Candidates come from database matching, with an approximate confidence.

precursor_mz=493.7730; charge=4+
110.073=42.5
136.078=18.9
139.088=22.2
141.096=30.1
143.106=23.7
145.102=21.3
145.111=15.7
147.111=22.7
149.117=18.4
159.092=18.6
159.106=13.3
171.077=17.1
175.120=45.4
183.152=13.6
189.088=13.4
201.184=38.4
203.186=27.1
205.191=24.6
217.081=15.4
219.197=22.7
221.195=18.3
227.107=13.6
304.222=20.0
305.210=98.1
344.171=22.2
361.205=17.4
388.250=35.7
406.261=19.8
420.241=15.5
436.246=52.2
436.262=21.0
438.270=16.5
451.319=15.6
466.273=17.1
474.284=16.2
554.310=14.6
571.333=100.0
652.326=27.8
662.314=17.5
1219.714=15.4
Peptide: [iTRAQ8plex]-MTDTSEK[iTRAQ8plex]PLWR (prob. 0.99)
Modified residues: an iTRAQ 8-plex tag on the N-terminus and an iTRAQ 8-plex tag on K7; Elemental formula: C73[13C]14H142N22[15N]2O25S; Explained intensity: 32%; Bond coverage: 7 of 10; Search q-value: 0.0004; Order taken from the database: T2-D3, S5-K7
Fragment matches:
110.073=42.5 [n/a]
136.078=18.9 [n/a]
139.088=22.2 [n/a]
141.096=30.1 [n/a]
143.106=23.7 [n/a]
145.102=21.3 [n/a]
145.111=15.7 [n/a]
147.111=22.7 [n/a]
149.117=18.4 [n/a]
159.092=18.6 [immonium W]
159.106=13.3 [n/a]
171.077=17.1 [n/a]
175.120=45.4 [y(1)]
183.152=13.6 [n/a]
189.088=13.4 [n/a]
201.184=38.4 [n/a]
203.186=27.1 [n/a]
205.191=24.6 [n/a]
217.081=15.4 [n/a]
219.197=22.7 [n/a]
221.195=18.3 [n/a]
227.107=13.6 [n/a]
304.222=20.0 [n/a]
305.210=98.1 [n/a]
344.171=22.2 [y(2)-NH3]
361.205=17.4 [y(2)]
388.250=35.7 [n/a]
406.261=19.8 [n/a]
420.241=15.5 [n/a]
436.246=52.2 [b(1)]
436.262=21.0 [n/a]
438.270=16.5 [n/a]
451.319=15.6 [n/a]
466.273=17.1 [n/a]
474.284=16.2 [y(3)]
554.310=14.6 [y(4)-NH3]
571.333=100.0 [y(4)]
652.326=27.8 [b(3)]
662.314=17.5 [n/a]
1219.714=15.4 [y(7)]

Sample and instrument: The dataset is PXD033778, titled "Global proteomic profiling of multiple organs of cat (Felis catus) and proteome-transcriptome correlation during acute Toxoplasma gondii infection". Taxonomy: Felis catus. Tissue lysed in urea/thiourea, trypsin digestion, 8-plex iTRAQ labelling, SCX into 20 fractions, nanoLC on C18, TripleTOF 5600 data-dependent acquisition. Sample conditions: time: 7 days post-infection. Digestion: trypsin. Source instrument: TripleTOF 5600.